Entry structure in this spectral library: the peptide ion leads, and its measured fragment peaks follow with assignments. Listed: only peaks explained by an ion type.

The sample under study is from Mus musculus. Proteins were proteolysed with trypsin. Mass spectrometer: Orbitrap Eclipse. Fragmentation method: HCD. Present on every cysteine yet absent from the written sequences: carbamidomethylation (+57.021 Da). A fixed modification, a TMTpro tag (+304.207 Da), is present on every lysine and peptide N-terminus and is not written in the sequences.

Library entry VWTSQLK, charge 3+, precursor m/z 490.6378
159.092 | 12% = imm(W)
171.077 | 4% = TS-H2O internal
189.087 | 2% = TS internal
216.098 | 7% = SQ internal
226.164 | 2% = y1++
282.706 | 2% = y2++
305.215 | 10% = whole tag
376.288 | 12% = a1
404.283 | 67% = b1
451.320 | 100% = y1
564.405 | 58% = y2
590.363 | 46% = b2
663.416 | 3% = a3
673.400 | 22% = b3-H2O
674.451 | 1% = y3-H2O
675.437 | 15% = y3-NH3
691.411 | 27% = b3
692.463 | 8% = y3
750.448 | 2% = a4
760.432 | 16% = b4-H2O
762.469 | 3% = y4-NH3
778.442 | 11% = b4
779.495 | 6% = y4
878.506 | 4% = a5
888.490 | 5% = b5-H2O
906.501 | 10% = b5
ID confidence: very high

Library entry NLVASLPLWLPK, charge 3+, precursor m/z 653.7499
159.092 | 34% = imm(W)
183.149 | 15% = LP-CO internal
211.144 | 19% = LP internal
274.691 | 10% = y2++
305.215 | 11% = whole tag
397.224 | 11% = PLW internal
419.257 | 13% = b1
451.320 | 34% = y1
532.342 | 33% = b2
548.373 | 100% = y2
603.413 | 5% = a3
631.410 | 25% = b3
661.459 | 10% = y3
702.448 | 20% = b4
771.469 | 45% = b5-H2O
789.480 | 35% = b5
874.569 | 9% = a6
884.552 | 20% = b6-H2O
902.564 | 35% = b6
1112.700 | 13% = b8
ID confidence: very high